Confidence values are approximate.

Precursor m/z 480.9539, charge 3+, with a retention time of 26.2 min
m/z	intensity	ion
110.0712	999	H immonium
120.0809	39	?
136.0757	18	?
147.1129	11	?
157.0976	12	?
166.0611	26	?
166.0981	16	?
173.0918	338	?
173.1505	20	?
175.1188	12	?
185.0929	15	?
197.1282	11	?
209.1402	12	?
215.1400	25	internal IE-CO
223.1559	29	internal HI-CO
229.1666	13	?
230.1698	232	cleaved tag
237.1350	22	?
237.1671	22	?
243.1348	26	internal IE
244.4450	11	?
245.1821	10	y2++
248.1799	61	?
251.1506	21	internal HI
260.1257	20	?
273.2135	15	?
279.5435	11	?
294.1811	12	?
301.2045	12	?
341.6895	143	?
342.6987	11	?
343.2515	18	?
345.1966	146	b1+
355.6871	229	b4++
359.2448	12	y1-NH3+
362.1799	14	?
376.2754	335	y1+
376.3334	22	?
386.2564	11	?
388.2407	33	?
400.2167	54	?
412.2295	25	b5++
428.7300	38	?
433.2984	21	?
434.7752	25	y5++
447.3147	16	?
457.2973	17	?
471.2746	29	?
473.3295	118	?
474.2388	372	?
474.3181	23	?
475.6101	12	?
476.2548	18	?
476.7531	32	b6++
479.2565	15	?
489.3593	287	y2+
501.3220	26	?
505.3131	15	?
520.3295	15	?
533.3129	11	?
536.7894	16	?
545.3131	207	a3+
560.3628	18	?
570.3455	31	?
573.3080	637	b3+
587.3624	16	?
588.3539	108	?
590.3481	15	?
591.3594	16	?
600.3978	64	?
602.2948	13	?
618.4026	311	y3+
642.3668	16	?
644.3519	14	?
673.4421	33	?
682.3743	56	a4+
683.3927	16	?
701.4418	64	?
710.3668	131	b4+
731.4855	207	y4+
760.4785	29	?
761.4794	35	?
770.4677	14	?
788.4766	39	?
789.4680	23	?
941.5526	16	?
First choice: (+229.16)-DVEHIEIK(+229.16) (confidence 0.65); alternatively (+229.16)-DVEHEIIK(+229.16) (confidence 0.10)
The peaks leave doubt about the order of one residue pair.

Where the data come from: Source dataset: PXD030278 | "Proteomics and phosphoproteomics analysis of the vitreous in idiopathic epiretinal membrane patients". The sample was sourced from Homo sapiens. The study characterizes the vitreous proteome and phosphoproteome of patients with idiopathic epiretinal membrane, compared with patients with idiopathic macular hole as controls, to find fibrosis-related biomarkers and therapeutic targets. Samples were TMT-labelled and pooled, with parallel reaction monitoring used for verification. Sample details: material: vitreous humor. The proteins had been digested by trypsin. Acquisition: HCD on Orbitrap Exploris 480.